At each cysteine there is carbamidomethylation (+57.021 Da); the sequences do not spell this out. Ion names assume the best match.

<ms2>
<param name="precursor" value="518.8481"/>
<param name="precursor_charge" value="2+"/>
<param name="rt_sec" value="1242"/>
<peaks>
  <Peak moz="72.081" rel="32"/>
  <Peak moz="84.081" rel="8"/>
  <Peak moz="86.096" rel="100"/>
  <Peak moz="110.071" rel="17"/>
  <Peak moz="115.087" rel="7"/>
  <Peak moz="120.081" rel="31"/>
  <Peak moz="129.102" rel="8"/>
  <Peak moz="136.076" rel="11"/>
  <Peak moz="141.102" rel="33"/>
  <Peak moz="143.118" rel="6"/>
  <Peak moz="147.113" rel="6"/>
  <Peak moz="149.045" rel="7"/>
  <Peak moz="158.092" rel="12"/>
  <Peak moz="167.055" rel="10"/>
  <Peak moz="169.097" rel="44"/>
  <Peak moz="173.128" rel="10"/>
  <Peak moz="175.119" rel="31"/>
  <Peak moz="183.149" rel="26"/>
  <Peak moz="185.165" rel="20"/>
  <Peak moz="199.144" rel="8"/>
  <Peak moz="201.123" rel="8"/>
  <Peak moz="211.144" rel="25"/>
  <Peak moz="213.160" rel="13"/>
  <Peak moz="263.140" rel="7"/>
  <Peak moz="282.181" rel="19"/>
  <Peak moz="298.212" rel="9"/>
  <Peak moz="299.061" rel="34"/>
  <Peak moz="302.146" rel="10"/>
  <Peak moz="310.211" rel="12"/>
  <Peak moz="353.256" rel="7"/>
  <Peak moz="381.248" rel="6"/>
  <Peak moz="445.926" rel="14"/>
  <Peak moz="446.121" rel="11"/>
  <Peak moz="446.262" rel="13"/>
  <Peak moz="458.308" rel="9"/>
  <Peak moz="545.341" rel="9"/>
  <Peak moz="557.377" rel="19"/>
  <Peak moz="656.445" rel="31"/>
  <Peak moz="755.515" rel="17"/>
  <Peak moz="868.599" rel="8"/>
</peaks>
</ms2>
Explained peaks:
y1 +R 175.119
y4 +VIA 458.308
y5 +V 557.377
y6 +V 656.445
y7 +V 755.515
y8 +L 868.599
b2 +AP 169.097
b3 +L 282.181
b4 +V 381.248
y1-17 158.092
a2 141.102
a4 353.256
internal PL-28 183.149
internal LV-28 185.165
internal VV 199.144
internal PL 211.144
internal LV 213.160
internal VVV 298.212
internal PLV 310.211
Imm-V 72.081
Imm-L/I 86.096
Call: APLVVVVIAR
Probability correct: 99%
Precursor error: +1.2 ppm
Bonds covered: 6 of 9
Measured neutral mass: 1035.682 Da
Order not fixed by the main ion series: A1-P2, V7-A9

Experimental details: Digestion was done with trypsin. Acquisition details: instrument Q Exactive, fragmentation HCD.